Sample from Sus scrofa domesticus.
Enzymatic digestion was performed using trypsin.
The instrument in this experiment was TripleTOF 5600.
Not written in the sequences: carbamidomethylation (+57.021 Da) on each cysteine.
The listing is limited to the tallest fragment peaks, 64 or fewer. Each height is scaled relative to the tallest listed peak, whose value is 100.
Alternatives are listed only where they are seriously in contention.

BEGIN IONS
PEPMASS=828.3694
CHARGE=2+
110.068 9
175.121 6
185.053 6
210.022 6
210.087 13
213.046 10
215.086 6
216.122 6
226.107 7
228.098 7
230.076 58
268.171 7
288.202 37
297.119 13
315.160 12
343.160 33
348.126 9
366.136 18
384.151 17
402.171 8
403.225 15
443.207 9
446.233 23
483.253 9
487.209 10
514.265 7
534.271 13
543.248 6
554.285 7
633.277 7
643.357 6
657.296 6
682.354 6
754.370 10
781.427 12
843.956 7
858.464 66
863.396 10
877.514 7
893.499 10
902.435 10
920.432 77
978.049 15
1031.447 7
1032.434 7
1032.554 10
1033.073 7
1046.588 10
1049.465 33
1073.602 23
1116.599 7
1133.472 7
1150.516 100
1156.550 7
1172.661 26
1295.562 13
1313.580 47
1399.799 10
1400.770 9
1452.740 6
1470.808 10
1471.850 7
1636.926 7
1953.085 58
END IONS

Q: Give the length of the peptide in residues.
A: A total of 14 residues.

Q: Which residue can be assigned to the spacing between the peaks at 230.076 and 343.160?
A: Taking the difference yields 113.084, in agreement with leucine or isoleucine (L/I), residue mass 113.084.

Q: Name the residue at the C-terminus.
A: Arginine, symbol R.

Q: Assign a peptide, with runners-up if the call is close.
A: DNLYTEGNNTMDLR
Est. probability: 0.99

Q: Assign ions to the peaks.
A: 175.12 y1, 230.08 b2, 288.20 y2, 315.16 a3, 343.16 b3, 403.23 y3, 534.27 y4, 657.30 y11++, 863.40 y7, 920.43 y8, 1031.45 y9-H2O, 1032.43 y9-NH3, 1049.47 y9, 1133.47 y10-NH3, 1150.52 y10, 1295.56 y11-H2O, 1313.58 y11

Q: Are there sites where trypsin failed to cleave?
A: Zero missed sites.

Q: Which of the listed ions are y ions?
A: y1, y2, y3, y4, y7, y8, y9, y10 and y11.

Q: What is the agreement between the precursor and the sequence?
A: From the calculated m/z, 828.3701, an error of -0.9 ppm follows.